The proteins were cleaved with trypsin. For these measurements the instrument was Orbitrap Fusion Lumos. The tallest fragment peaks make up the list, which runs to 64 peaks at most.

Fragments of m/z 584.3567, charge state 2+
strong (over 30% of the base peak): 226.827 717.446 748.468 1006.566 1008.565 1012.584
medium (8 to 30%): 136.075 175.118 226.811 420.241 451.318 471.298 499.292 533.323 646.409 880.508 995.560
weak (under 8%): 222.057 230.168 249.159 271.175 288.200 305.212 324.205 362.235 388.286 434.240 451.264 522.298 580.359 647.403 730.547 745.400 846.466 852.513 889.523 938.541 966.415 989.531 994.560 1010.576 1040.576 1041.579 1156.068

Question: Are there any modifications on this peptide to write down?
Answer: Yes, this peptide has a TMTpro tag on the N-terminus.

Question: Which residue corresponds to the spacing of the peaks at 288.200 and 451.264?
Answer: Spacing 163.064 -> tyrosine (Y), residue mass 163.063.

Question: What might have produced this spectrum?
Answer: {"(+304.21)-DLLAYLR": "secure"}

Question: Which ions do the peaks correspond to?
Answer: 175.118 = y1+ +R; 288.200 = y2+ +L; 451.264 = y3+ +Y; 522.298 = y4+ +A; 748.468 = y6+ +LL; 420.241 = b1+ +(+304.21)-D; 533.323 = b2+ +L; 646.409 = b3+ +L; 717.446 = b4+ +A; 880.508 = b5+ +Y; 271.175 = y2-NH3+; 434.240 = y3-NH3+; 852.513 = a5+; 136.075 = Imm-Y; 305.212 = whole tag